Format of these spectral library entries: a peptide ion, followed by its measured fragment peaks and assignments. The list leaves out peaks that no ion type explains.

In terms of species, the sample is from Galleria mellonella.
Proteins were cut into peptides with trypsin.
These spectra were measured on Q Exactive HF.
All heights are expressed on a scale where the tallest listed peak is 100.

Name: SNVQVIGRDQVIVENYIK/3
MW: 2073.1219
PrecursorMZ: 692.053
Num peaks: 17
202.083 100 b2+
228.135 25 internal-VQ
260.198 24 y2+
284.125 18 b3-NH3+
301.152 30 b3+
343.162 13 internal-DQV
412.183 14 b4-NH3+
537.307 21 y4+
666.348 18 y5+
717.395 20 y12++
765.417 23 y6+
773.934 36 y13++
823.471 38 y14++
878.507 17 y7+
878.990 17 y15-NH3++
879.493 24 y15-NH3++ isotope
887.501 29 y15++
Estimated probability: 99%

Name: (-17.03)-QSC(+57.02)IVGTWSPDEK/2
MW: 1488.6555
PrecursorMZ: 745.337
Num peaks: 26
213.087 7 internal-PD
258.145 17 y2-H2O+
274.120 5 internal-WS
276.156 25 y2+
341.092 99 b3-H2O+
342.132 11 internal-PDE
359.103 100 b3+
381.178 30 y6++
391.183 9 y3+
429.161 5 internal-SPDE
444.191 30 a4+
470.224 8 y4-H2O+
472.187 44 b4+
488.236 84 y4+
543.262 4 a5+
557.256 6 y5-H2O+
571.253 12 b5+
575.268 44 y5+
743.340 5 y6-H2O+
761.348 21 y6+
862.399 11 y7+
897.393 4 b8-H2O+
901.404 14 y8-H2O+
919.418 83 y8+
1000.469 7 y9-H2O+
1018.487 28 y9+
Estimated probability: 99%

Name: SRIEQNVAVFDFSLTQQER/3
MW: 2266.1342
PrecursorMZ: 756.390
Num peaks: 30
235.108 14 internal-FS
263.103 16 internal-FD
304.162 8 y2+
362.171 7 internal-VFD
364.688 12 b6++
414.223 29 b7++
432.222 15 y3+
441.229 7 b8-NH3++
449.742 15 b8++
486.268 11 b4+
560.277 26 y4+
614.328 14 b5+
661.328 80 y5+
728.370 63 b6+
774.413 46 y6+
799.444 21 a7+
827.439 40 b7+
861.445 66 y7+
870.482 19 a8+
898.475 100 b8+
969.550 30 a9+
997.547 58 b9+
1008.513 51 y8+
1123.542 44 y9+
1144.611 9 b10+
1259.643 39 b11+
1270.609 51 y10+
1369.685 18 y11+
1440.715 10 y12+
1475.730 8 b13-H2O+
Estimated probability: 99%

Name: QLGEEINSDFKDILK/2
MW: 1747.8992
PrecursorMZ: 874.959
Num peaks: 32
214.155 78 a2+
224.140 19 b2-H2O+
225.124 27 b2-NH3+
242.150 27 b2+
259.093 15 internal-EE
260.197 37 y2+
298.104 28 internal-GEE-H2O
316.115 55 internal-GEE
373.281 21 y3+
410.204 17 b4-H2O+
411.188 42 b4-NH3+
429.199 12 internal-LGEE
488.309 28 y4+
539.246 24 b5-H2O+
540.229 37 b5-NH3+
616.405 18 y5+
652.335 14 b6-H2O+
679.817 29 b12-H2O++
754.387 15 y13++
763.472 42 y6+
865.953 66 parent-H2O++
866.451 100 parent-NH3++
878.501 18 y7+
965.532 41 y8+
968.436 19 b9-H2O+
1062.549 25 y9-NH3+
1079.576 96 y9+
1192.662 49 y10+
1321.704 32 y11+
1359.614 31 b12-NH3+
1472.701 16 b13-NH3+
1507.767 62 y13+
Estimated probability: 99%